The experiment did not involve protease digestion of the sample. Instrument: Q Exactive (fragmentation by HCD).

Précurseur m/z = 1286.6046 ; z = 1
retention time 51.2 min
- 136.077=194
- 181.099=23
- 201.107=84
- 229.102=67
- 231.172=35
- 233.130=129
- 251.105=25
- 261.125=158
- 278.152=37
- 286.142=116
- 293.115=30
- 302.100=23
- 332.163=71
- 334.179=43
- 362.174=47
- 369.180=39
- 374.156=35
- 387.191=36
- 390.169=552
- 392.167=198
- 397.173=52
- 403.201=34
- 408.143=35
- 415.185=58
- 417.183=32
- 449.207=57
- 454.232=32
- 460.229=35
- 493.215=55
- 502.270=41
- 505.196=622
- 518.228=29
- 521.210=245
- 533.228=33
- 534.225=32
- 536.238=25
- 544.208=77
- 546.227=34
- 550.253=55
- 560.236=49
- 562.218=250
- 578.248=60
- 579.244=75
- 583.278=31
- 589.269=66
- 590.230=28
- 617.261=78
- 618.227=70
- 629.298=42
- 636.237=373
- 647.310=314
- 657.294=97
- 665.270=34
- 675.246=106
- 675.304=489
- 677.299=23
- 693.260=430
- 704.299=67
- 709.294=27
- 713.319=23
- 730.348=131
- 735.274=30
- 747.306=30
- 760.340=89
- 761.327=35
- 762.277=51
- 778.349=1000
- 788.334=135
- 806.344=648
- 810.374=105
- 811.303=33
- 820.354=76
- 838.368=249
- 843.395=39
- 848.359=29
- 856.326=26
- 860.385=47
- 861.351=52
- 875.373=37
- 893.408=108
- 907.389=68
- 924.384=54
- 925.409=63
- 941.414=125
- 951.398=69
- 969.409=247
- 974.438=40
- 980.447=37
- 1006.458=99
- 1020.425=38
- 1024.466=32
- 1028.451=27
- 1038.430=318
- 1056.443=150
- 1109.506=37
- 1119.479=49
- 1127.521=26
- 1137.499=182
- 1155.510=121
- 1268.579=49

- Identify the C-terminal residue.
  Leucine or isoleucine (L/I).

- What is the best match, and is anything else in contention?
  MPYEDGIYSVI - 0.99

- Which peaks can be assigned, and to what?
  136.077: imm(Y), 201.107: a2, 229.102: b2, 231.172: y2, 286.142: DGI internal, 302.100: EDG internal, 334.179: GIY internal, 390.169: PYE internal, 392.167: b3, 408.143: YED internal, 415.185: EDGI internal, 449.207: DGIY internal, 493.215: a4, 505.196: PYED internal, 521.210: b4, 562.218: PYEDG internal, 618.227: b5-H2O, 636.237: b5, 675.246: b6-H2O, 675.304: PYEDGI internal, 693.260: b6, 778.349: a7, 788.334: b7-H2O, 806.344: b7, 941.414: a8, 951.398: b8-H2O, 969.409: b8, 1028.451: a9, 1038.430: b9-H2O, 1056.443: b9, 1127.521: a10, 1137.499: b10-H2O, 1155.510: b10

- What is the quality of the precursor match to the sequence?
  Calc. m/z 1286.5973, error +5.7 ppm.

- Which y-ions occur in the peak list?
  y2.

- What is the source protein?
  Lymphocyte antigen 75 (LY75, O60449), residues 1399 to 1409.

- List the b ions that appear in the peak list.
  b2, b3, b4, b5, b6, b7, b8, b9 and b10.